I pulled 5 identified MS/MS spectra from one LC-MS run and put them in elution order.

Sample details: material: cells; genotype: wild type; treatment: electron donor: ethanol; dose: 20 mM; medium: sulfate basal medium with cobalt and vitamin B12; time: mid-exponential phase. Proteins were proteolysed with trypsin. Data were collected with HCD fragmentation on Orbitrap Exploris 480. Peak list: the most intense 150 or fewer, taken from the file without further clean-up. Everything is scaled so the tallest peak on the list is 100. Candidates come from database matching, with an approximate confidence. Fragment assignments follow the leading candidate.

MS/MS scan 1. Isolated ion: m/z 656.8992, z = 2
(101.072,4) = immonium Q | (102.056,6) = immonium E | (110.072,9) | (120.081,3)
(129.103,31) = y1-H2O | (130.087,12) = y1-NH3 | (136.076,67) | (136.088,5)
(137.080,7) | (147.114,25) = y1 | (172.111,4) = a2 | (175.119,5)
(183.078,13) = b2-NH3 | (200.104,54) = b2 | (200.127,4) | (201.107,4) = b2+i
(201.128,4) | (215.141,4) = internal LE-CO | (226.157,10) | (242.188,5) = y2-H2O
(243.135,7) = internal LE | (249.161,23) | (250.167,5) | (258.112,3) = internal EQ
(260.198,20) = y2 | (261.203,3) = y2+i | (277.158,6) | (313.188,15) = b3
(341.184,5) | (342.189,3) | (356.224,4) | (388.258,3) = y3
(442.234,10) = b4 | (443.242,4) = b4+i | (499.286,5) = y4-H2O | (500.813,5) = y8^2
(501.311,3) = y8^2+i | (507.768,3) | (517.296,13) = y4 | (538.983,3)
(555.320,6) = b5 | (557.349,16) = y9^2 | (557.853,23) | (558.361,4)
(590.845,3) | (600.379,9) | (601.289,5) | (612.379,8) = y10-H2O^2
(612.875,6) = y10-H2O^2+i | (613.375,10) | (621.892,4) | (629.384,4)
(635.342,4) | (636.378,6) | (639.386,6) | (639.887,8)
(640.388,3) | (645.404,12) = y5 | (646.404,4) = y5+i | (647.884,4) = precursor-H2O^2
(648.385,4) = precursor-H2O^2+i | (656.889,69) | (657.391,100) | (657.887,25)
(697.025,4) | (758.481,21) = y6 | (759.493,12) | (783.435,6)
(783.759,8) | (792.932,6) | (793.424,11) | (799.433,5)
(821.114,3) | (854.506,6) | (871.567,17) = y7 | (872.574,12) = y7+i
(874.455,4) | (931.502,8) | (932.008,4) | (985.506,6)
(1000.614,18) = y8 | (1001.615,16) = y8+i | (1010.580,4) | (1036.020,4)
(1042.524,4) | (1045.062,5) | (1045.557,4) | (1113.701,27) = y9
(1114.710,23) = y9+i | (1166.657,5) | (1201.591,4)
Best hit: AQLEILKEQIK (99%)

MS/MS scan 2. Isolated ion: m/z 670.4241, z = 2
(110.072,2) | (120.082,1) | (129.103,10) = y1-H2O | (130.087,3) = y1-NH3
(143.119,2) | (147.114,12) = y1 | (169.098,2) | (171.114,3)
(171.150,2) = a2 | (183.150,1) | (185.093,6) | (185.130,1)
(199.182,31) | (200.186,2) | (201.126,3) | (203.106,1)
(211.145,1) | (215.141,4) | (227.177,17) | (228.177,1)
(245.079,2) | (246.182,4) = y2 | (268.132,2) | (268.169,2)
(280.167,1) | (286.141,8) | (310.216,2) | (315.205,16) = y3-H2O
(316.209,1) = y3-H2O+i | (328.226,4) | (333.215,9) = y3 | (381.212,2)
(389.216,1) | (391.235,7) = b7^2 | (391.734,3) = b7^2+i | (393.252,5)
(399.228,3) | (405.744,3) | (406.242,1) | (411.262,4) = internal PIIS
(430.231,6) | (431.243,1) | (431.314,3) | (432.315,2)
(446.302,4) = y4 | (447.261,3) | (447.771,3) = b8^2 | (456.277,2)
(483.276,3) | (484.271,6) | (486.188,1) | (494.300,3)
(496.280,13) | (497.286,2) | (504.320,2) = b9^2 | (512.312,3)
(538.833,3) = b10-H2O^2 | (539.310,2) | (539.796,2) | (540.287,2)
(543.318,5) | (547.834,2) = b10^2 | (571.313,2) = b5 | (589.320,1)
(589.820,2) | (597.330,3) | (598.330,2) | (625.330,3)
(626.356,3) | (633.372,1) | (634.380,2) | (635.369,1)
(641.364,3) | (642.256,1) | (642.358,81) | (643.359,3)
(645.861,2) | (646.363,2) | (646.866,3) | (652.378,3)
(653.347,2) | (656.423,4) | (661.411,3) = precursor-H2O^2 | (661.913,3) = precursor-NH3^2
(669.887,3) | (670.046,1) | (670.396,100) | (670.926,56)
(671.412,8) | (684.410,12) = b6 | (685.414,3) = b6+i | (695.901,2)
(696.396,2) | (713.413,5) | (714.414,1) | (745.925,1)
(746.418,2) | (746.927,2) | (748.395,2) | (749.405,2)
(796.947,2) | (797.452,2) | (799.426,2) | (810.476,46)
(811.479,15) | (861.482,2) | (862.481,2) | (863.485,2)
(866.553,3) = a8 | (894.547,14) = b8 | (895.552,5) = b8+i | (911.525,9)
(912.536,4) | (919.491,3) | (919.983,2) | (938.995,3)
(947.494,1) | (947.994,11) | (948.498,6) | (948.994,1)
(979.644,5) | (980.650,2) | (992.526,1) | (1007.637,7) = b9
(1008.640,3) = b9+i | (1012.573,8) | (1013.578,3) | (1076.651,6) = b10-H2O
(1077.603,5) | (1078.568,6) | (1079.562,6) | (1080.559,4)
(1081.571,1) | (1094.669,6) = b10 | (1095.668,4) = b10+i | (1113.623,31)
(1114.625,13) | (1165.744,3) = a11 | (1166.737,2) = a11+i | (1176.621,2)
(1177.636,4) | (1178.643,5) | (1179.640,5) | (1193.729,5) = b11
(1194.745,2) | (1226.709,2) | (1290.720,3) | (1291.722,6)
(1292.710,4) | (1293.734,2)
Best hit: VVRDTIPIISVK (99%)
Likely also present: IITTTPGIIDPAK [z=2] - b2 227.177, b3 328.226, y4 430.231, y5 543.318, y8 810.476, y9 911.525, y10 1012.573, y11 1113.623, y12 1226.709

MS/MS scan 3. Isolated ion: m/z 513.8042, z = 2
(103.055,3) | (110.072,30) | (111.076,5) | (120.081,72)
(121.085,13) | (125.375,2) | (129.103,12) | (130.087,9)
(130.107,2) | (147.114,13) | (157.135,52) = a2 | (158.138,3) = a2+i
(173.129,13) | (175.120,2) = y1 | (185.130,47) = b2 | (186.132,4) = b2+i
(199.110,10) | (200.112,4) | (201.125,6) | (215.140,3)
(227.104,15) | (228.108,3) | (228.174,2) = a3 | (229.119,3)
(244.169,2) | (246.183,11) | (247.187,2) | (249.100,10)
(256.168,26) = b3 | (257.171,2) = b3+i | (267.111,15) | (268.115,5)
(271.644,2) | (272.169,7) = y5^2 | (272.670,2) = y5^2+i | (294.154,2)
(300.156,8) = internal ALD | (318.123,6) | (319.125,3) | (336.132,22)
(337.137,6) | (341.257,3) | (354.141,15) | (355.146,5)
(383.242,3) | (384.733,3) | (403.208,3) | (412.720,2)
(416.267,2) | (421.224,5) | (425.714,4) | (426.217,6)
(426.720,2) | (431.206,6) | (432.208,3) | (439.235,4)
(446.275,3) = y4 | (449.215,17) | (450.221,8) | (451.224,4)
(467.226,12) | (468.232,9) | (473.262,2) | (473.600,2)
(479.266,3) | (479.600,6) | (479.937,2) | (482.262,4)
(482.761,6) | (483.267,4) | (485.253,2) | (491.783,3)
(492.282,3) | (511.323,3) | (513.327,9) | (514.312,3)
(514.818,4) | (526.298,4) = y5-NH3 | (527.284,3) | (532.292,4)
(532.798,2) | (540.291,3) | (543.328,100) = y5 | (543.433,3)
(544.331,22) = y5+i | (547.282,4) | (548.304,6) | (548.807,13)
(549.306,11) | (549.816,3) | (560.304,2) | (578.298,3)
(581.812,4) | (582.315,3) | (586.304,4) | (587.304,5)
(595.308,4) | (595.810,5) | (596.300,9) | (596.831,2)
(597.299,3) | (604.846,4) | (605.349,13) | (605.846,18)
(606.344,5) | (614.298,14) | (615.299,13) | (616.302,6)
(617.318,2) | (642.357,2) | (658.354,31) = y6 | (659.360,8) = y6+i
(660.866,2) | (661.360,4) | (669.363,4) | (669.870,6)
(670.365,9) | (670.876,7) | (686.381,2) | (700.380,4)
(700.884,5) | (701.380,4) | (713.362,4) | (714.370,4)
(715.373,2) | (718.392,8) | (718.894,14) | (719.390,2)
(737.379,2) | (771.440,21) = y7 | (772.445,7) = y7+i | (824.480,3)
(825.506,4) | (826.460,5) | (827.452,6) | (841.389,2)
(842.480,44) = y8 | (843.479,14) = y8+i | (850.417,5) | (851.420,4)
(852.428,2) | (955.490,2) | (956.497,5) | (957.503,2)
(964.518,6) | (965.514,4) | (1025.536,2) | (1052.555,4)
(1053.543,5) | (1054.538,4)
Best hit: ALALDPALSR (99%)
Likely also present: EHSIFPEINVDRVEHVK [z=4] - y1 147.114, y2 246.183, b2 267.111, b3 354.141, y3 383.242, b4 467.226, b5 614.298

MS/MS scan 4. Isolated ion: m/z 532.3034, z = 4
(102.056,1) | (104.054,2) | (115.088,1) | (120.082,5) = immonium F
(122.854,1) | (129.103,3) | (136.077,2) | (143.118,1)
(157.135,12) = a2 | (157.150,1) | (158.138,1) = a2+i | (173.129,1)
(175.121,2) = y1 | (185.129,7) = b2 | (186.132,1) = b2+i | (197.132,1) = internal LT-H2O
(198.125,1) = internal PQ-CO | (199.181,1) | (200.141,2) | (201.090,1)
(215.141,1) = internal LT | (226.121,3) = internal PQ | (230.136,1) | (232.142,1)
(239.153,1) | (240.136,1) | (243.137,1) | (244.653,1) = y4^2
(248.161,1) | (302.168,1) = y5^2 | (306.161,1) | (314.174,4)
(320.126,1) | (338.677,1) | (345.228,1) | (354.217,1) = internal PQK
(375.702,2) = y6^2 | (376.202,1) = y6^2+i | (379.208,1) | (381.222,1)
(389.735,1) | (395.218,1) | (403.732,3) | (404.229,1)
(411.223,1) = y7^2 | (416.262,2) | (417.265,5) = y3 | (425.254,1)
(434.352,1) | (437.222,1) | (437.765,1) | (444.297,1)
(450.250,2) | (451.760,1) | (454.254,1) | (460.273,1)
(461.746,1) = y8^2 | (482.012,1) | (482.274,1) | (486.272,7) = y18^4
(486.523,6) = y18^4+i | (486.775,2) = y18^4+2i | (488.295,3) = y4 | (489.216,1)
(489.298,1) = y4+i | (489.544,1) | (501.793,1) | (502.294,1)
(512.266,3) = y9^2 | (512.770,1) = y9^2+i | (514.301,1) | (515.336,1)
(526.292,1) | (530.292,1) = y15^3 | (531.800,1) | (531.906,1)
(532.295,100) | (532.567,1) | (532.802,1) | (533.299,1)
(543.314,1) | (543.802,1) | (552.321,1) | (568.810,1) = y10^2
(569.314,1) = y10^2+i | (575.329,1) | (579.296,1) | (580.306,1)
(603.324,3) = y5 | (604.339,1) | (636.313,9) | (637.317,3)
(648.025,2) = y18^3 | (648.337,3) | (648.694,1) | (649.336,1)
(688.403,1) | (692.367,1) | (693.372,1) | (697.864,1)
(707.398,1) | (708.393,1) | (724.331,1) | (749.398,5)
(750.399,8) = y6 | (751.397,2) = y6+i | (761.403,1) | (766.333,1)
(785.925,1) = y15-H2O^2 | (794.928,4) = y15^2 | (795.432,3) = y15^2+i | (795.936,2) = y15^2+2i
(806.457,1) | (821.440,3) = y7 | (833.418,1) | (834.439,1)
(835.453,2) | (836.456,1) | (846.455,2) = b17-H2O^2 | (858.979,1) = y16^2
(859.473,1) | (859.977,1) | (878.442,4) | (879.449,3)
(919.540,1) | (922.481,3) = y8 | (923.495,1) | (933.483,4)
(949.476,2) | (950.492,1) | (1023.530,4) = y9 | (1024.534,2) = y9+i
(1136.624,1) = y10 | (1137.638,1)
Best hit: ALPQKPGANLLTTAFDANKR (98%)

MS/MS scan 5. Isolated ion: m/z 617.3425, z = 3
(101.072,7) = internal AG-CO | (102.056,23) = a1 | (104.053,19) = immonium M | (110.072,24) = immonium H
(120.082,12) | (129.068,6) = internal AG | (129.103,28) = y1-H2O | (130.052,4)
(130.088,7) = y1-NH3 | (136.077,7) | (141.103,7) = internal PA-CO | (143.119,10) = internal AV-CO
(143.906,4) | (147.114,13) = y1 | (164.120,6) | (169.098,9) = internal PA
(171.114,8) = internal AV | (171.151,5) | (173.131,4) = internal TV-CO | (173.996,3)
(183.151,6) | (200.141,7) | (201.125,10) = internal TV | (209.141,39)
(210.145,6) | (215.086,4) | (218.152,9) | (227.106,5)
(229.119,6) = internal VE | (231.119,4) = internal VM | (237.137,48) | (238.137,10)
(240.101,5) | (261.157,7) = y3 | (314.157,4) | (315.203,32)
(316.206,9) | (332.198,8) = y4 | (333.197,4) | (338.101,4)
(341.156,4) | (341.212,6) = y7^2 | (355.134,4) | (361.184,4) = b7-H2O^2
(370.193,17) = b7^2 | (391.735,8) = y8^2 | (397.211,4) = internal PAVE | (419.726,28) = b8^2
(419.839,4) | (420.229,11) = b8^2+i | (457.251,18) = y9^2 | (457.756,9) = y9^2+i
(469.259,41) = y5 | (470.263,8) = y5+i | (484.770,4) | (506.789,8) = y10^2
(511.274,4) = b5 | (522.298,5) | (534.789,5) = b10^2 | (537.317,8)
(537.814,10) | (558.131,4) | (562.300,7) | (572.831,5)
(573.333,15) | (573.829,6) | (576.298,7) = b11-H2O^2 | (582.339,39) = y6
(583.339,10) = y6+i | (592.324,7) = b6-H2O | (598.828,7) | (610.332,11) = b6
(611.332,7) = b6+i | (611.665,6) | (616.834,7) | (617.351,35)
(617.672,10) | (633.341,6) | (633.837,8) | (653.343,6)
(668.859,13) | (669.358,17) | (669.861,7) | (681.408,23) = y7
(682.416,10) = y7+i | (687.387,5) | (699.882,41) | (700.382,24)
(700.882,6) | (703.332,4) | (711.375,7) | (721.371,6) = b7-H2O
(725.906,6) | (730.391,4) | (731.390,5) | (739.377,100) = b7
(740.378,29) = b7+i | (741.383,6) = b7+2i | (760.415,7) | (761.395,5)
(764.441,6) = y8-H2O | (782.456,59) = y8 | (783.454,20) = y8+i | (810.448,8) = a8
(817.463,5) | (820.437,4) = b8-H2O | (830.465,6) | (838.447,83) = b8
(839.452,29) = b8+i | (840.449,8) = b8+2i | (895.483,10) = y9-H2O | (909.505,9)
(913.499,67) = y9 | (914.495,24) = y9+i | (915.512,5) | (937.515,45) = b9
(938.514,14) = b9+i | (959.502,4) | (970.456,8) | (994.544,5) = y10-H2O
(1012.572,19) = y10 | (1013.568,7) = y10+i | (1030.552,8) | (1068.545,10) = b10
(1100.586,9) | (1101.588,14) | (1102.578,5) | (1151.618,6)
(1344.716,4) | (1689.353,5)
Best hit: EGRPAVEVVMTVLHAGGK (99%)
Likely also present: HVPEVAPVHLDAALEQDLAGAKQQFVPAK [z=5] - y2 218.152, b2 237.137, y3 315.203, b5 562.300, b6 633.341, b7 730.391, y7 817.463